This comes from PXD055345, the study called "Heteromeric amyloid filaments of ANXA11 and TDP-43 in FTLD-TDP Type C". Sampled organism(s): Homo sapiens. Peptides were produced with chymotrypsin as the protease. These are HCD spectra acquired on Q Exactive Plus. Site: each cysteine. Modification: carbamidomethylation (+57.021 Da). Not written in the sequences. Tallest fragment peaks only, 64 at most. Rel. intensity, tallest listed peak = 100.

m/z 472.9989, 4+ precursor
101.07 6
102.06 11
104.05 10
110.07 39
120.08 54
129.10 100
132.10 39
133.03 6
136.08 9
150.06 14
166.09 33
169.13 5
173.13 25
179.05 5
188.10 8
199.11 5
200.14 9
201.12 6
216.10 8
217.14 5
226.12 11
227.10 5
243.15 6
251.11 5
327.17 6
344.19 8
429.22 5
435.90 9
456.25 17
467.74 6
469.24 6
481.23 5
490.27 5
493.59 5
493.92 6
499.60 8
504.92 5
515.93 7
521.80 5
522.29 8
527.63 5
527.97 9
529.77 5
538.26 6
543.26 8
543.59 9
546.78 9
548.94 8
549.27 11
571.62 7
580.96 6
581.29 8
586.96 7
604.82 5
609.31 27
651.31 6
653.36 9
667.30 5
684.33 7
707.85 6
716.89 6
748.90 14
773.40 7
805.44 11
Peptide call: KNTPENLHEMAKHNLL 0.90
PTMs: none
Mass error: +2.1 ppm
Explained intensity: 26%
Cleavages seen: 7 of 15
Peak labels:
101.07 6 unknown
102.06 11 imm. E
104.05 10 imm. M
110.07 39 imm. H
120.08 54 unknown
129.10 100 unknown
132.10 39 y1
133.03 6 unknown
136.08 9 unknown
150.06 14 unknown
166.09 33 unknown
169.13 5 unknown
173.13 25 unknown
179.05 5 unknown
188.10 8 unknown
199.11 5 unknown
200.14 9 unknown
201.12 6 unknown
216.10 8 unknown
217.14 5 unknown
226.12 11 b2-NH3
227.10 5 unknown
243.15 6 b2
251.11 5 unknown
327.17 6 b3-NH3
344.19 8 b3
429.22 5 unknown
435.90 9 unknown
456.25 17 unknown
467.74 6 b8²⁺
469.24 6 y8-H2O²⁺
481.23 5 unknown
490.27 5 unknown
493.59 5 unknown
493.92 6 unknown
499.60 8 unknown
504.92 5 unknown
515.93 7 y13³⁺
521.80 5 unknown
522.29 8 unknown
527.63 5 unknown
527.97 9 unknown
529.77 5 unknown
538.26 6 unknown
543.26 8 unknown
543.59 9 unknown
546.78 9 y9²⁺
548.94 8 b14³⁺
549.27 11 b14³⁺ 13C
571.62 7 unknown
580.96 6 unknown
581.29 8 unknown
586.96 7 unknown
604.82 5 unknown
609.31 27 unknown
651.31 6 unknown
653.36 9 unknown
667.30 5 b6-NH3
684.33 7 b6
707.85 6 unknown
716.89 6 unknown
748.90 14 unknown
773.40 7 y13²⁺
805.44 11 unknown